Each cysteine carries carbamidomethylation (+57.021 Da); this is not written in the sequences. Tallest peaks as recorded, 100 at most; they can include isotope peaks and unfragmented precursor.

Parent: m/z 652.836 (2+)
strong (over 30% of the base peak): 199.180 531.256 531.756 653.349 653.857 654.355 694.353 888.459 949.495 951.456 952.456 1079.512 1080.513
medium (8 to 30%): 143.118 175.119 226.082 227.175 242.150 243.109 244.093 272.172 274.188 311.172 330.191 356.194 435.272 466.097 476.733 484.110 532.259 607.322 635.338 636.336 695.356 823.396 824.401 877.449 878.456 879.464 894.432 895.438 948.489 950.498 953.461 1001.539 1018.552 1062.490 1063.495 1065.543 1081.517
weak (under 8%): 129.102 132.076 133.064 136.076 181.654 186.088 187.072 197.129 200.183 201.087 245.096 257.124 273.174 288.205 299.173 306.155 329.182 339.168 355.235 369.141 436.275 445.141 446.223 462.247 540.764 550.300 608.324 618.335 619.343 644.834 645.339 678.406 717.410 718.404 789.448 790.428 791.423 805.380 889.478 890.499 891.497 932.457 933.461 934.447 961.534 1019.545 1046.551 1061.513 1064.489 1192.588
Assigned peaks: 175.119: y1, 948.489: y8, 244.093: b3, 272.172: y2, 226.082: b3-H2O, 877.449: y7, 462.247: y3, 245.096: b3 isotope, 187.072: b2, 790.428: y6, 339.168: b4-H2O, 273.174: y2 isotope
Sequence: ADGIASNTLW[+3.9949]PR
Estimated probability: 0.40
Runners-up: none of these, 0.60

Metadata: Species sampled: Mycobacterium tuberculosis H37Rv. Proteins were proteolysed with trypsin. Recorded on Orbitrap Eclipse.